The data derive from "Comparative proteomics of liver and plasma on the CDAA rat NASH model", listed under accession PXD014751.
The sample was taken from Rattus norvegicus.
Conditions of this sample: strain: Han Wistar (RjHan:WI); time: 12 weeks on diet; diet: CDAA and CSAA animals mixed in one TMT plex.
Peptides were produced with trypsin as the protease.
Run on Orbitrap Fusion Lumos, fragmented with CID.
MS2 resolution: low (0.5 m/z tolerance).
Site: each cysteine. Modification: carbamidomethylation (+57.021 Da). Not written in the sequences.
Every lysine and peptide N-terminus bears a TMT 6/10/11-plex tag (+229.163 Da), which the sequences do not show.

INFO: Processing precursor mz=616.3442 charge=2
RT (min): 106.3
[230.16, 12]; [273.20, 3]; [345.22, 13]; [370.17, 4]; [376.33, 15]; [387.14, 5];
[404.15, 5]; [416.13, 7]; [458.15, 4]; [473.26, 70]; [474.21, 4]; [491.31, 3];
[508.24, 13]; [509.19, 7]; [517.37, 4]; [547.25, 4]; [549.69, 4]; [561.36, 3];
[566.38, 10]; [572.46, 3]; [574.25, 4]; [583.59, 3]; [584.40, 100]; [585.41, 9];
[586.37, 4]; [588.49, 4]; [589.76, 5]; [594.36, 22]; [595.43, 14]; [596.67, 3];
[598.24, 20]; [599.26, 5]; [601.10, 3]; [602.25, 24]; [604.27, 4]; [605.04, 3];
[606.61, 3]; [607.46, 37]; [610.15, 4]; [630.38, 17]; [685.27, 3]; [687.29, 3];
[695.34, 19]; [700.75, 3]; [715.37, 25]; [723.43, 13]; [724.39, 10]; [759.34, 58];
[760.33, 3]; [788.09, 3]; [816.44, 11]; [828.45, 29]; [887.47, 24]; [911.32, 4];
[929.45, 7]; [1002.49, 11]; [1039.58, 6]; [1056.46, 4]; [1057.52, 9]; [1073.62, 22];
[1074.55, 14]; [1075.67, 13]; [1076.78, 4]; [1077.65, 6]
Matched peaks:
ion	m/z
y3	404.15
y4	517.37
y5	630.38
y6	759.34
y7	816.44
y8	887.47
b1	345.22
b2	416.13
b3	473.26
b4	602.25
b5	715.37
b6	828.45
b7	929.45
b8	1057.52
y3-NH3	387.14
b4-H2O	584.40
b8-H2O	1039.58
a4	574.25
prec-H2O^2+	607.46
b3 isotope	474.21
b4-H2O isotope	585.41
y6 isotope	760.33
First choice: DAGELITQR
Match confidence: very strong, 99%
Precursor mass error: -2.6 ppm
Share of listed intensity explained: 60%
Backbone bonds with an ion: 8 of 8
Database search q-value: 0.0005
Neutral mass: 1230.674 Da
Cleavage: one end was not made by the enzyme
Order taken from the database: none